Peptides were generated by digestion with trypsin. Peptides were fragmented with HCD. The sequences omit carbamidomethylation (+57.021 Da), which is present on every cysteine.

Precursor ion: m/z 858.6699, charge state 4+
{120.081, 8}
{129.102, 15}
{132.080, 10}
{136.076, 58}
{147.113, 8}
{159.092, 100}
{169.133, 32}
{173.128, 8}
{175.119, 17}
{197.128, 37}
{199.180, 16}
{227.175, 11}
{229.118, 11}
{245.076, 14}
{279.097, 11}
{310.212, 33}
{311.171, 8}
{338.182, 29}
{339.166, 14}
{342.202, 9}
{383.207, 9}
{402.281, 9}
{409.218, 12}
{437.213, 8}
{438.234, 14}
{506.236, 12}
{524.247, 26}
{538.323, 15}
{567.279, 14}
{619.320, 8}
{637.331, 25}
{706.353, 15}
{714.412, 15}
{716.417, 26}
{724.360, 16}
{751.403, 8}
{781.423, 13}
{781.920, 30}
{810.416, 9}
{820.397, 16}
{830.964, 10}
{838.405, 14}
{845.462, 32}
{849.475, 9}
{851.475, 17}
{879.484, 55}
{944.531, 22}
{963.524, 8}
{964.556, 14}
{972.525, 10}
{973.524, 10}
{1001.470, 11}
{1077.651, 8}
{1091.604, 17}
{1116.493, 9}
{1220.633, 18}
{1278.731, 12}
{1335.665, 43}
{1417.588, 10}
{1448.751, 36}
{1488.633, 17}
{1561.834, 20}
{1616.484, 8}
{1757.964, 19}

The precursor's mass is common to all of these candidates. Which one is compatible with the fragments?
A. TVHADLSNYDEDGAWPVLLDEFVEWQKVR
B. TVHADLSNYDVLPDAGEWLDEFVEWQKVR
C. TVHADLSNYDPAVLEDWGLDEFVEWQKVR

The answer is A, TVHADLSNYDEDGAWPVLLDEFVEWQKVR.

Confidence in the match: 0.99
Peak assignments: 120.081 [F immonium] | 136.076 [Y immonium] | 159.092 [W immonium] | 169.133 [internal PV-CO] | 173.128 [a2] | 175.119 [y1] | 197.128 [internal PV] | 199.180 [internal LL-CO] | 227.175 [internal LL] | 229.118 [internal DL] | 245.076 [internal DE] | 279.097 [internal YD] | 310.212 [internal PVL] | 338.182 [b3] | 342.202 [internal LLD] | 383.207 [internal WPV] | 402.281 [y3] | 409.218 [b4] | 437.213 [internal HADL] | 506.236 [b5-H2O] | 524.247 [b5] | 538.323 [internal PVLLD] | 619.320 [b6-H2O] | 637.331 [b6] | 706.353 [b7-H2O] | 716.417 [y5] | 724.360 [b7] | 781.423 [y12^2+] | 820.397 [b8-H2O] | 830.964 [y13^2+] | 838.405 [b8] | 845.462 [y6] | 879.484 [y14^2+] | 944.531 [y7] | 963.524 [y15-H2O^2+] | 972.525 [y15^2+] | 1001.470 [b9] | 1091.604 [y8] | 1116.493 [b10] | 1220.633 [y9] | 1335.665 [y10] | 1417.588 [b13] | 1448.751 [y11] | 1488.633 [b14] | 1561.834 [y12] | 1757.964 [y14]